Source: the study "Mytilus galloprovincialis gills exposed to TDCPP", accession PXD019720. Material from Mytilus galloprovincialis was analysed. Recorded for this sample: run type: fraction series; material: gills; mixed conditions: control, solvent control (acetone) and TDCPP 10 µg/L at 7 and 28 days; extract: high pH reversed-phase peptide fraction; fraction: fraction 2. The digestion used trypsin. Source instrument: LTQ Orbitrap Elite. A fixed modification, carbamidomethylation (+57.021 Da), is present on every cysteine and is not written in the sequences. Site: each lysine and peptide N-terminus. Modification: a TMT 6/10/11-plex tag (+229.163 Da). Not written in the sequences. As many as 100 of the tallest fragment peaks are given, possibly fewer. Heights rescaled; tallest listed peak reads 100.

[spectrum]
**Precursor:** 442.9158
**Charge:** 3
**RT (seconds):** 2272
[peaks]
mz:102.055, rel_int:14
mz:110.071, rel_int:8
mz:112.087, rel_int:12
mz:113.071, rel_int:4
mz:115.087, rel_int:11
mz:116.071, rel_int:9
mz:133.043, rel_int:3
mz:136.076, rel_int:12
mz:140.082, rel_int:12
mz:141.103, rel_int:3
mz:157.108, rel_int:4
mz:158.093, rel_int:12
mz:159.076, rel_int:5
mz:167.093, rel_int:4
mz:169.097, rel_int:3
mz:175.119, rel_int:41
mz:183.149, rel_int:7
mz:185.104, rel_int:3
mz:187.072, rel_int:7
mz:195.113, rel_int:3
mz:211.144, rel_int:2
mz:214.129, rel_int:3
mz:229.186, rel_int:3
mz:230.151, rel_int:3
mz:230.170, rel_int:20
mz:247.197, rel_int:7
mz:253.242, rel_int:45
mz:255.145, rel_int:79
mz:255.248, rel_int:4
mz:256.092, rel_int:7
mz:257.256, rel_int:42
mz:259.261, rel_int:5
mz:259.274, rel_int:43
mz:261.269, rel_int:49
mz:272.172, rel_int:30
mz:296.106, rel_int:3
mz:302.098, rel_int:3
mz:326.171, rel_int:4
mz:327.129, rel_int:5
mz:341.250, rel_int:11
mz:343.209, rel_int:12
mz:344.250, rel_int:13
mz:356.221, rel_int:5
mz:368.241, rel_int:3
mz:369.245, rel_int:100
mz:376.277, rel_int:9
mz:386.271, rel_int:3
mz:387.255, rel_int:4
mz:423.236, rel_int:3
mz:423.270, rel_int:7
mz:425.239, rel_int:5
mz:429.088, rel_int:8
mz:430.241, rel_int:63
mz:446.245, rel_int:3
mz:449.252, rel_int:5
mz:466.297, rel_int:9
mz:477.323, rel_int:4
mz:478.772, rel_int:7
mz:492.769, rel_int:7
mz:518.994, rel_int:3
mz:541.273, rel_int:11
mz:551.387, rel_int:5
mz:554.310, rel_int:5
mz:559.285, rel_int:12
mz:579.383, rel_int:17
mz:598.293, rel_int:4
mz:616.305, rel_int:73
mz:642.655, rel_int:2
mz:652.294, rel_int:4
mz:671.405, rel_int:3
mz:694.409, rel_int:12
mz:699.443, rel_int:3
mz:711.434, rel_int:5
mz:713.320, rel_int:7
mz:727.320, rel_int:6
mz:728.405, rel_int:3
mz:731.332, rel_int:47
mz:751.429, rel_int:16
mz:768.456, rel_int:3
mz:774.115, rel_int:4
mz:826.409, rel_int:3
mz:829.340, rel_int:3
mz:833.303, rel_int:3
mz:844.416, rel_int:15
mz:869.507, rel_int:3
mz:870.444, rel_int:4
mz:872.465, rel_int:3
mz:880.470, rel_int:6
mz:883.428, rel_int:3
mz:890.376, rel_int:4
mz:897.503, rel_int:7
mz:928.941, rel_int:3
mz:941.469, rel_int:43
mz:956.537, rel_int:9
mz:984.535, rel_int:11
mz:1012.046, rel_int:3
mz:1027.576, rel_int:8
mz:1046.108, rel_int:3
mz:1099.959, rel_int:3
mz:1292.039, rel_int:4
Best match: RPLDGESAPR
Estimated confidence: 99%
Precursor mass error: +0.1 ppm
Matched intensity: 55%
Bonds covered: 9 of 9
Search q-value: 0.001
Protein match: Uncharacterized protein (MGAL_10B042154, A0A8B6FP06)
Organism: Mytilus galloprovincialis
Measured neutral mass: 1325.726 Da
Peak assignments: 175.119 -> y1, 272.172 -> y2, 343.209 -> y3, 430.241 -> y4, 559.285 -> y5, 616.305 -> y6, 731.332 -> y7, 844.416 -> y8, 941.469 -> y9, 386.271 -> b1, 711.434 -> b4, 356.221 -> b4^2+, 768.456 -> b5, 897.503 -> b6, 449.252 -> b6^2+, 984.535 -> b7, 492.769 -> b7^2+, 157.108 -> y1-18, 158.093 -> y1-17, 255.145 -> y2-17, 541.273 -> y5-18, 598.293 -> y6-18, 713.320 -> y7-18, 826.409 -> y8-18, 466.297 -> b2-17, 579.383 -> b3-17, 694.409 -> b4-17, 751.429 -> b5-17, 880.470 -> b6-17, 869.507 -> a6, 956.537 -> a7, 141.103 -> AP-28 internal, 159.076 -> SA internal, 169.097 -> AP internal, 183.149 -> PL-28 internal, 187.072 -> GE internal, 211.144 -> PL internal, 302.098 -> DGE internal, 326.171 -> PLD internal, 102.055 -> imm(E), 112.087 -> imm(R-17), 230.170 -> intact tag